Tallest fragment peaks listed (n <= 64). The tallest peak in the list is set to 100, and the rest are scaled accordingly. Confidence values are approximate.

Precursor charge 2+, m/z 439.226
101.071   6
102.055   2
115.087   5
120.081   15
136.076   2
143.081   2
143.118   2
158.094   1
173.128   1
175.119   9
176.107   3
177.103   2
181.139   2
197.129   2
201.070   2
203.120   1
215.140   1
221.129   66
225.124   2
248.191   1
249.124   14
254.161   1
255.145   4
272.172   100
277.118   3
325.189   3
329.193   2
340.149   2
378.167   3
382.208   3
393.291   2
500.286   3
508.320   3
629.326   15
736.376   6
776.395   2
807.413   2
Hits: {"TFEIN(deam)PR": "99%"}
Modified residues: deamidation on N5
Molecular formula: C39H60N10O13
Monoisotopic mass: 876.4341 Da
Measured neutral mass: 876.437 Da
Fragment matches: imm(E) 102.055, imm(F) 120.081, y1-17 158.094, y1 175.119, a2 221.129, b2 249.124, y2-18 254.161, y2-17 255.145, y2 272.172, int(FE) 277.118, b3 378.167, y4 500.286, y5 629.326, y6 776.395

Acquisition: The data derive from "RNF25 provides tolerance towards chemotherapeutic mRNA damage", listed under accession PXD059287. Sampled organism(s): Homo sapiens. Protease used: trypsin. The fragmentation method was HCD, and the measurements were made on Q Exactive Plus.